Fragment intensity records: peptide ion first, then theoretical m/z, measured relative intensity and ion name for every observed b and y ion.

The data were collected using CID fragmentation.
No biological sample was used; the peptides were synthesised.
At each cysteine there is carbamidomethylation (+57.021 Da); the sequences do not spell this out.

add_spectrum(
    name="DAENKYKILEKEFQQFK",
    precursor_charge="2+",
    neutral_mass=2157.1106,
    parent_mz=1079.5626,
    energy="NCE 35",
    peaks={422.240: (5.0, "y3"), 430.157: (4.0, "b4"), 542.277: (2.0, "y8^2+"), 550.298: (5.0, "y4"), 558.252: (6.0, "b5"), 697.367: (25.0, "y5"), 719.409: (2.0, "y11^2+"), 721.315: (28.0, "b6"), 800.940: (6.0, "y12^2+"), 804.917: (3.0, "b13^2+"), 826.409: (27.0, "y6"), 849.410: (15.0, "b7"), 864.988: (12.0, "y13^2+"), 868.946: (4.0, "b14^2+"), 922.009: (45.0, "y14^2+"), 932.976: (28.0, "b15^2+"), 954.504: (43.0, "y7"), 962.494: (22.0, "b8"), 986.531: (9.0, "y15^2+"), 1006.510: (62.0, "b16^2+"), 1022.049: (100.0, "y16^2+"), 1083.547: (11.0, "y8"), 1196.631: (55.0, "y9"), 1204.621: (31.0, "b10"), 1309.715: (44.0, "y10"), 1332.716: (13.0, "b11"), 1437.810: (35.0, "y11"), 1461.758: (11.0, "b12"), 1600.873: (24.0, "y12"), 1608.827: (8.0, "b13"), 1728.968: (2.0, "y13"), 1736.885: (9.0, "b14"), 1864.944: (2.0, "b15")}
)

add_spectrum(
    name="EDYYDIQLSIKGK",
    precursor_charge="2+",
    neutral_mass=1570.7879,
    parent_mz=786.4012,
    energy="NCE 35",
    peaks={245.077: (3.0, "b2"), 332.229: (11.0, "y3"), 408.140: (8.0, "b3"), 443.790: (3.0, "y8^2+"), 445.313: (8.0, "y4"), 501.303: (5.0, "y9^2+"), 532.345: (27.0, "y5"), 571.203: (2.0, "b4"), 582.835: (14.0, "y10^2+"), 645.429: (31.0, "y6"), 664.366: (100.0, "y11^2+"), 686.230: (12.0, "b5"), 713.348: (2.0, "b12^2+"), 721.880: (17.0, "y12^2+"), 773.488: (36.0, "y7"), 799.314: (6.0, "b6"), 886.572: (45.0, "y8"), 927.373: (6.0, "b7"), 1001.599: (48.0, "y9"), 1040.457: (6.0, "b8"), 1127.489: (2.0, "b9"), 1164.662: (22.0, "y10"), 1240.573: (1.0, "b10"), 1327.726: (4.0, "y11"), 1425.690: (3.0, "b12")}
)

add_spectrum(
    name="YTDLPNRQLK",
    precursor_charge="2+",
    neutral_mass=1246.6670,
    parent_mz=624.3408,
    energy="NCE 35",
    peaks={260.197: (2.0, "y2"), 265.118: (5.0, "b2"), 329.703: (3.0, "y5^2+"), 378.230: (16.0, "y6^2+"), 380.145: (36.0, "b3"), 388.255: (2.0, "y3"), 434.772: (100.0, "y7^2+"), 492.285: (22.0, "y8^2+"), 493.229: (5.0, "b4"), 494.746: (8.0, "b8^2+"), 542.809: (18.0, "y9^2+"), 544.357: (4.0, "y4"), 551.288: (4.0, "b9^2+"), 590.282: (1.0, "b5"), 658.399: (5.0, "y5"), 755.452: (85.0, "y6"), 860.426: (4.0, "b7"), 868.536: (15.0, "y7"), 983.563: (14.0, "y8"), 988.485: (9.0, "b8"), 1084.611: (2.0, "y9"), 1101.569: (20.0, "b9")}
)

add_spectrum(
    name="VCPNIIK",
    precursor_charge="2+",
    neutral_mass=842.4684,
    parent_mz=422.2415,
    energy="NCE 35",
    peaks={244.166: (2.0, "y4^2+"), 260.106: (34.0, "b2"), 373.281: (4.0, "y3"), 584.286: (100.0, "b5"), 697.370: (2.0, "b6")}
)

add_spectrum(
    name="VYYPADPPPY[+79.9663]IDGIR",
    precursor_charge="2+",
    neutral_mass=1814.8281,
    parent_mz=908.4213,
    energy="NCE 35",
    peaks={345.224: (2.0, "y3"), 426.202: (4.0, "b3"), 505.739: (2.0, "y8^2+"), 554.265: (31.0, "y9^2+"), 594.292: (2.0, "b5"), 695.824: (25.0, "y12^2+"), 709.319: (32.0, "b6"), 777.355: (21.0, "y13^2+"), 806.372: (2.0, "b7"), 858.887: (3.0, "y14^2+"), 913.418: (1.0, "y7"), 1010.471: (5.0, "y8"), 1107.523: (100.0, "y9"), 1222.550: (5.0, "y10"), 1390.640: (6.0, "y12")}
)

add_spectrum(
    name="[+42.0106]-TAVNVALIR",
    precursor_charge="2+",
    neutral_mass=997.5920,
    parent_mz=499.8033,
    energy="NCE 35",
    peaks={175.119: (40.0, "y1"), 215.103: (6.0, "b2"), 286.200: (23.0, "y5^2+"), 288.203: (53.0, "y2"), 314.171: (49.0, "b3"), 343.221: (3.0, "y6^2+"), 392.756: (15.0, "y7^2+"), 401.287: (90.0, "y3"), 428.214: (63.0, "b4"), 472.324: (92.0, "y4"), 527.282: (75.0, "b5"), 571.393: (31.0, "y5"), 598.320: (85.0, "b6"), 685.436: (100.0, "y6"), 711.404: (51.0, "b7"), 784.504: (9.0, "y7"), 824.488: (66.0, "b8"), 855.541: (4.0, "y8")}
)

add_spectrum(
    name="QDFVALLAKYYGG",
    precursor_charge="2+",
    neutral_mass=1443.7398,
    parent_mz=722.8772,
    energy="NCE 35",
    peaks={244.093: (4.0, "b2"), 296.124: (8.0, "y3"), 391.161: (15.0, "b3"), 459.187: (8.0, "y4"), 490.230: (11.0, "b4"), 493.787: (1.0, "b9^2+"), 527.800: (1.0, "y10^2+"), 561.267: (10.0, "b5"), 575.319: (15.0, "b10^2+"), 587.282: (52.0, "y5"), 601.334: (2.0, "y11^2+"), 656.850: (22.0, "b11^2+"), 658.320: (100.0, "y6"), 658.848: (42.0, "y12^2+"), 674.351: (21.0, "b6"), 685.361: (18.0, "b12^2+"), 771.404: (73.0, "y7"), 787.435: (30.0, "b7"), 858.472: (24.0, "b8"), 884.488: (37.0, "y8"), 955.525: (49.0, "y9"), 986.567: (12.0, "b9"), 1054.593: (12.0, "y10"), 1149.630: (41.0, "b10"), 1201.662: (7.0, "y11"), 1312.694: (5.0, "b11")}
)

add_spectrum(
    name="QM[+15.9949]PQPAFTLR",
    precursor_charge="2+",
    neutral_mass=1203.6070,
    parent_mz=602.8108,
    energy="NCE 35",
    peaks={175.119: (2.0, "y1"), 276.101: (17.0, "b2"), 288.203: (4.0, "y2"), 373.154: (3.0, "b3"), 389.251: (38.0, "y3"), 416.737: (2.0, "y7^2+"), 465.264: (100.0, "y8^2+"), 501.213: (4.0, "b4"), 536.319: (15.0, "y4"), 538.781: (7.0, "y9^2+"), 669.302: (2.0, "b6"), 704.409: (66.0, "y6"), 816.371: (3.0, "b7"), 832.468: (2.0, "y7"), 929.520: (68.0, "y8"), 1076.556: (1.0, "y9")}
)

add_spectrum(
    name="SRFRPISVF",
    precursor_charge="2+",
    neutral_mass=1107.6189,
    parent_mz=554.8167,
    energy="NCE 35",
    peaks={166.086: (17.9, "y1"), 244.140: (14.3, "b2"), 265.155: (14.3, "y2"), 274.159: (3.6, "b4^2+"), 322.685: (3.6, "b5^2+"), 379.227: (28.6, "b6^2+"), 391.209: (14.3, "b3"), 422.743: (92.9, "b7^2+"), 472.277: (100.0, "b8^2+"), 511.301: (17.9, "y8^2+"), 547.310: (35.7, "b4"), 562.324: (10.7, "y5"), 718.425: (14.3, "y6"), 865.493: (75.0, "y7"), 943.547: (3.6, "b8")}
)

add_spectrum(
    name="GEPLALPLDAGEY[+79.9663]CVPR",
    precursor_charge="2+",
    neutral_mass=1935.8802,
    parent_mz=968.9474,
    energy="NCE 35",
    peaks={371.240: (2.0, "y3"), 397.208: (2.0, "b4"), 468.245: (7.0, "b5"), 581.329: (30.0, "b6"), 630.260: (1.0, "y10^2+"), 678.382: (5.0, "b7"), 735.328: (9.0, "y12^2+"), 770.847: (3.0, "y13^2+"), 774.300: (4.0, "y5"), 791.466: (5.0, "b8"), 875.915: (42.0, "y15^2+"), 903.343: (3.0, "y6"), 906.493: (6.0, "b9"), 940.437: (10.0, "y16^2+"), 960.365: (12.0, "y7"), 977.530: (2.0, "b10"), 1031.402: (12.0, "y8"), 1034.552: (2.0, "b11"), 1146.429: (8.0, "y9"), 1163.594: (2.0, "b12"), 1259.513: (6.0, "y10"), 1356.565: (100.0, "y11"), 1406.624: (2.0, "b13"), 1469.649: (14.0, "y12"), 1540.687: (5.0, "y13"), 1665.723: (6.0, "b15"), 1762.776: (1.0, "b16")}
)